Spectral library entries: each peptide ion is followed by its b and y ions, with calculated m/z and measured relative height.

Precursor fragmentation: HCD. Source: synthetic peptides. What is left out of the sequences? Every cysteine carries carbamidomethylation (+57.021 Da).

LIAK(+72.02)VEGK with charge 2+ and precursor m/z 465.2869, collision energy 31
```text
147.113 / 6 (y(1)+)
204.134 / 11 (y(2)+)
227.175 / 20 (b(2)+)
298.213 / 1 (b(3)+)
316.684 / 1 (y(5)++)
333.177 / 14 (y(3)+)
352.203 / 4 (y(6)++)
408.745 / 4 (y(7)++)
432.245 / 17 (y(4)+)
498.329 / 1 (b(4)+)
597.397 / 1 (b(5)+)
632.361 / 15 (y(5)+)
703.398 / 100 (y(6)+)
783.461 / 1 (b(7)+)
816.483 / 16 (y(7)+)
```

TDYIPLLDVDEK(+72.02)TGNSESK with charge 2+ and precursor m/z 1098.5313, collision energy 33
```text
147.113 / 2 (y(1)+)
217.082 / 48 (b(2)+)
234.145 / 8 (y(2)+)
363.187 / 2 (y(3)+)
380.145 / 100 (b(3)+)
450.219 / 7 (y(4)+)
493.229 / 6 (b(4)+)
564.262 / 4 (y(5)+)
590.282 / 4 (b(5)+)
621.284 / 22 (y(6)+)
703.366 / 4 (b(6)+)
722.332 / 28 (y(7)+)
816.450 / 1 (b(7)+)
852.420 / 16 (y(15)++)
922.448 / 17 (y(8)+)
1051.490 / 18 (y(9)+)
1166.517 / 29 (y(10)+)
1265.586 / 17 (y(11)+)
1380.613 / 30 (y(12)+)
1493.697 / 20 (y(13)+)
1606.781 / 4 (y(14)+)
1703.833 / 52 (y(15)+)
```

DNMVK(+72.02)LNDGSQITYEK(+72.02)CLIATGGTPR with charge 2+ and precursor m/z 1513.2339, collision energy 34
```text
230.077 / 37 (b(2)+)
272.172 / 18 (y(2)+)
361.118 / 55 (b(3)+)
460.186 / 35 (b(4)+)
487.262 / 33 (y(5)+)
588.310 / 29 (y(6)+)
659.347 / 100 (y(7)+)
660.302 / 11 (b(5)+)
772.431 / 29 (y(8)+)
885.515 / 13 (y(9)+)
```

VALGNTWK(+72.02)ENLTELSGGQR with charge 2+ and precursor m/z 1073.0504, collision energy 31
```text
171.113 / 23 (b(2)+)
175.119 / 100 (y(1)+)
284.197 / 16 (b(3)+)
303.178 / 12 (y(2)+)
341.218 / 17 (b(4)+)
417.220 / 37 (y(4)+)
455.261 / 28 (b(5)+)
504.252 / 46 (y(5)+)
536.277 / 2 (b(9)++)
556.309 / 14 (b(6)+)
593.299 / 3 (b(10)++)
617.337 / 40 (y(6)+)
700.364 / 36 (b(12)++)
702.360 / 7 (y(12)++)
742.388 / 30 (b(7)+)
746.379 / 24 (y(7)+)
847.427 / 73 (y(8)+)
864.944 / 8 (b(15)++)
960.511 / 38 (y(9)+)
987.998 / 11 (y(17)++)
1074.554 / 85 (y(10)+)
1185.590 / 13 (b(10)+)
1203.596 / 67 (y(11)+)
1403.713 / 56 (y(12)+)
1589.792 / 59 (y(13)+)
1861.904 / 7 (y(16)+)
```

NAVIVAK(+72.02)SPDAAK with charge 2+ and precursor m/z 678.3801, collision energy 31
```text
147.113 / 11 (y(1)+)
186.087 / 49 (b(2)+)
218.150 / 3 (y(2)+)
285.156 / 100 (b(3)+)
289.187 / 5 (y(3)+)
394.711 / 1 (y(7)++)
398.240 / 22 (b(4)+)
428.250 / 1 (b(8)++)
430.230 / 1 (y(8)++)
479.764 / 4 (y(9)++)
497.308 / 3 (b(5)+)
501.267 / 32 (y(5)+)
536.306 / 1 (y(10)++)
568.345 / 3 (b(6)+)
588.299 / 22 (y(6)+)
788.415 / 20 (y(7)+)
855.493 / 1 (b(8)+)
859.452 / 40 (y(8)+)
952.546 / 1 (b(9)+)
958.520 / 50 (y(9)+)
1071.604 / 44 (y(10)+)
1170.673 / 8 (y(11)+)
```

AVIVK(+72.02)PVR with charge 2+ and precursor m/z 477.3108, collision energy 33
```text
171.113 / 39 (b(2)+)
175.119 / 18 (y(1)+)
284.197 / 18 (b(3)+)
286.182 / 9 (y(4)++)
335.716 / 14 (y(5)++)
371.240 / 50 (y(3)+)
392.258 / 6 (y(6)++)
571.356 / 82 (y(4)+)
670.425 / 100 (y(5)+)
783.509 / 98 (y(6)+)
882.577 / 1 (y(7)+)
```

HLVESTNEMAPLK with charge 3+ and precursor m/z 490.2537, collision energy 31
```text
147.113 / 67 (y(1)+)
179.128 / 1 (y(3)++)
240.134 / 6 (b(4)++)
251.150 / 56 (b(2)+)
260.197 / 21 (y(2)+)
280.167 / 3 (y(5)++)
283.650 / 1 (b(5)++)
350.219 / 38 (b(3)+)
357.250 / 100 (y(3)+)
391.196 / 4 (b(7)++)
401.710 / 1 (y(7)++)
428.287 / 75 (y(4)+)
452.234 / 1 (y(8)++)
455.717 / 6 (b(8)++)
479.261 / 41 (b(4)+)
521.237 / 1 (b(9)++)
559.327 / 41 (y(5)+)
566.293 / 20 (b(5)+)
667.341 / 8 (b(6)+)
688.370 / 23 (y(6)+)
781.384 / 13 (b(7)+)
802.413 / 20 (y(7)+)
903.460 / 2 (y(8)+)
910.427 / 15 (b(8)+)
1041.467 / 1 (b(9)+)
```